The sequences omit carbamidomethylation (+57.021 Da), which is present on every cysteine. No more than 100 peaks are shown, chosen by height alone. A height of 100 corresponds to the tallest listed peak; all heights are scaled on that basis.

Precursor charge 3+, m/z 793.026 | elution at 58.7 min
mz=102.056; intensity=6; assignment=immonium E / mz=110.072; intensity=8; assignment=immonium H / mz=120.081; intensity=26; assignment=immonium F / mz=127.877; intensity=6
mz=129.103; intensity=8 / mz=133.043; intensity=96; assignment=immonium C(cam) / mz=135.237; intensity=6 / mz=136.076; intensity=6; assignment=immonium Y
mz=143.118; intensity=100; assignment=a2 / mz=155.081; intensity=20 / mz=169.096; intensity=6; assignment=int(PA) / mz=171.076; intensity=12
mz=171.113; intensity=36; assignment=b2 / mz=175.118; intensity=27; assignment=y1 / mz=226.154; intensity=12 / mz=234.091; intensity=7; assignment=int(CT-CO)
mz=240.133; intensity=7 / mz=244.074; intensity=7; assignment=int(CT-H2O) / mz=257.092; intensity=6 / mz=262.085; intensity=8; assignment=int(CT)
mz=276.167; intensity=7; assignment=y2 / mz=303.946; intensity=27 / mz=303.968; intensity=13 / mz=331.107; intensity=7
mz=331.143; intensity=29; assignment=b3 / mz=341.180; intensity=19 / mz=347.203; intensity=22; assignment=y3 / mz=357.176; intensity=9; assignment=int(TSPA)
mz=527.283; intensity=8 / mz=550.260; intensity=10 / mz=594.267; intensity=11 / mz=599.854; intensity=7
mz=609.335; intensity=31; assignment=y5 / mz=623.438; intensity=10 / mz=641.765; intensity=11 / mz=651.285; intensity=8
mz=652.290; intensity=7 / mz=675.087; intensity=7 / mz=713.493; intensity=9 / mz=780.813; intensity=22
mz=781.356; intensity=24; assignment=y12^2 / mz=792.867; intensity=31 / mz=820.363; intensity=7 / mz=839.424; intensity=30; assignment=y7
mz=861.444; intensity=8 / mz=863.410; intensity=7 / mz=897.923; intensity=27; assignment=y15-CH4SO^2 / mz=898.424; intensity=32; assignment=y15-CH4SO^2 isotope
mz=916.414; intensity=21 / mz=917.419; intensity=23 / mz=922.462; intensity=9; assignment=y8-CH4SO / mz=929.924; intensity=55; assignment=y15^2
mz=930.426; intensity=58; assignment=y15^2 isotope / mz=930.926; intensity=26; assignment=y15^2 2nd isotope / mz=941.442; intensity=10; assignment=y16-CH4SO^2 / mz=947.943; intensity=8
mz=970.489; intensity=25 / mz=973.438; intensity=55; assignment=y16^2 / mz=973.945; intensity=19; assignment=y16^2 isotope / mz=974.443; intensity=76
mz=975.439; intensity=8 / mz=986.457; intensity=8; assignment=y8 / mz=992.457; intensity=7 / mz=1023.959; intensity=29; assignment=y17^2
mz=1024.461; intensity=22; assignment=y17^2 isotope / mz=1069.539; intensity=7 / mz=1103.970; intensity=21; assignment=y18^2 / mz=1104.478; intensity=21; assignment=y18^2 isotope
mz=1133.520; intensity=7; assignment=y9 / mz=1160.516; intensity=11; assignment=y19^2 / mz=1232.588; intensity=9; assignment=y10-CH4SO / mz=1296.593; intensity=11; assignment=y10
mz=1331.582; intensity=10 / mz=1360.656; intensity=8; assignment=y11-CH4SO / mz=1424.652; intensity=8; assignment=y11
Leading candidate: GLCTSPAEHQYFM[Oxidation]TEYVATR
Match probability: 99%
Calculated monoisotopic mass: 2376.0515 Da
Bond coverage: 15 of 19
Source protein: Mitogen-activated protein kinase 7 (Mapk7, Q9WVS8)

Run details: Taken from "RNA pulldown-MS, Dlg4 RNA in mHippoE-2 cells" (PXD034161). The specimen is from Mus musculus. The study seeks RNA-binding proteins that prefer m6A-modified RNA, using a biotinylated RNA bait from a known m6A site in the Dlg4 (PSD-95) mRNA 3'-UTR. Lysates of a mouse hippocampal cell line were pulled down with m6A-RNA, unmodified A-RNA or no RNA, and the eluates were compared by proteomics. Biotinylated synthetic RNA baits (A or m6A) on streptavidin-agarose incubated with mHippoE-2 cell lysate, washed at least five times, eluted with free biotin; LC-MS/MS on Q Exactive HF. The sample: strain: mHippoE-2; material: hippocampal cell line lysate; extract: RNA pulldown, streptavidin-agarose, biotin elution. Cleavage enzyme: trypsin. The instrument used was Q Exactive HF.